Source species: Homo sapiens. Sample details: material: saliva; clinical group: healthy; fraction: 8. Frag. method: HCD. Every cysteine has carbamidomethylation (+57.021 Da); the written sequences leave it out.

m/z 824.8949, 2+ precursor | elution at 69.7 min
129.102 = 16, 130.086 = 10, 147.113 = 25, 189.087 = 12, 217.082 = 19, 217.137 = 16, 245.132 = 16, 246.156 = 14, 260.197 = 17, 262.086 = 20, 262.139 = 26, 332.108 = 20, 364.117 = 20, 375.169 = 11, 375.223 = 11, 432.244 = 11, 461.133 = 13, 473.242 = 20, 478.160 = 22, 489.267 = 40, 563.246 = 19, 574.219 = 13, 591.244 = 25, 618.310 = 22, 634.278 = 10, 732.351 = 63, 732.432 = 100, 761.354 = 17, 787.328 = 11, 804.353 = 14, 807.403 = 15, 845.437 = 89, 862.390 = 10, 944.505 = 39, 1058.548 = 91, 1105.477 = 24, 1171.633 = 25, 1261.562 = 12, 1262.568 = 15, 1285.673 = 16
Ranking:
- TDM[Oxidation]NLNVINEGGIDK | high, 99%
PTMs: oxidation on M3
Elemental formula: C67H113N19O27S
Calculated mass: 1647.7774 Da
Backbone bonds with an ion: 13 of 14
Protein: Protein Niban 2 (NIBAN2, Q96TA1)
Organism: Homo sapiens
Stretches of unproven order: T1-D2
Fragment ions: y(1)-H2O (129.102) | y(1)-NH3 (130.086) | y(1) (147.113) | a(2) (189.087) | b(2) (217.082) | internal M[Oxidation]N (262.086) | y(2) (262.139) | b(3) (364.117) | internal M[Oxidation]NL (375.169) | y(3) (375.223) | y(4) (432.244) | b(4)-NH3 (461.133) | b(4) (478.160) | y(5) (489.267) | a(5) (563.246) | b(5)-NH3 (574.219) | b(5) (591.244) | y(6) (618.310) | y(7) (732.351) | b(7)-NH3 (787.328) | b(7) (804.353) | y(8) (845.437) | y(9) (944.505) | y(10) (1058.548) | y(11) (1171.633) | y(12) (1285.673)